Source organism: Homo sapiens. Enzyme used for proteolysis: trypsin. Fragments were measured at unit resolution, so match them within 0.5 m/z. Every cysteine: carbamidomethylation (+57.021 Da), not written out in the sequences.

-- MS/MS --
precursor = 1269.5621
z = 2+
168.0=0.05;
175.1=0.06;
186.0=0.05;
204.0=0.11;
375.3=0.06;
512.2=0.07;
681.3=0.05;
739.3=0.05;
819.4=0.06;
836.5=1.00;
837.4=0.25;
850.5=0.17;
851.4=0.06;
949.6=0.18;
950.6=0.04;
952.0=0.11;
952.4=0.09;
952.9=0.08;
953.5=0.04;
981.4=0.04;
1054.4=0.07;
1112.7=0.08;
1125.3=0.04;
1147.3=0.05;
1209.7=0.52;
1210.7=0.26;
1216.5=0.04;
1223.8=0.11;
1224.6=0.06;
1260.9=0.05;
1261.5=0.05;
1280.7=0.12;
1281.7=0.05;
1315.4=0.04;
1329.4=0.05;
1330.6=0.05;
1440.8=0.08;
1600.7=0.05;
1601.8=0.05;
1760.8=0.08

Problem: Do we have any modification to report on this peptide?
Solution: Reportable modification: yes; methylation on E7.

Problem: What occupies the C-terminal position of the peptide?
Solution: Arginine, written R.

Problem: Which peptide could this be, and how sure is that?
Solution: ISDDFGE(me)CCCAPYLPGGLHSIR
How sure: 0.85

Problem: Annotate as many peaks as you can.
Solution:
- y1, 175.1
- y3, 375.3
- y4, 512.2
- y7, 739.3
- y8-NH3, 819.4
- y8, 836.5
- y8 isotope, 837.4
- y9, 949.6
- y9 isotope, 950.6
- y16 2+, 952.4
- y18 2+, 1054.4
- y10, 1112.7
- y11, 1209.7
- y11 isotope, 1210.7
- y12, 1280.7
- y12 isotope, 1281.7
- b11, 1329.4
- b11 isotope, 1330.6
- y13, 1440.8
- y14, 1600.7
- y14 isotope, 1601.8
- y15, 1760.8

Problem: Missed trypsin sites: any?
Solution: None were missed.

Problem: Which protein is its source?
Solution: Cornifelin (CNFN, Q9BYD5), residues 52 to 73.

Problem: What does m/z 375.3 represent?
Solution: m/z 375.3 is labelled y3, which refers to the last 3 residues (SIR), charge 1+.

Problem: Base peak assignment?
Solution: The ion y8 accounts for m/z 836.5: the last 8 residues (PGGLHSIR), charge 1+.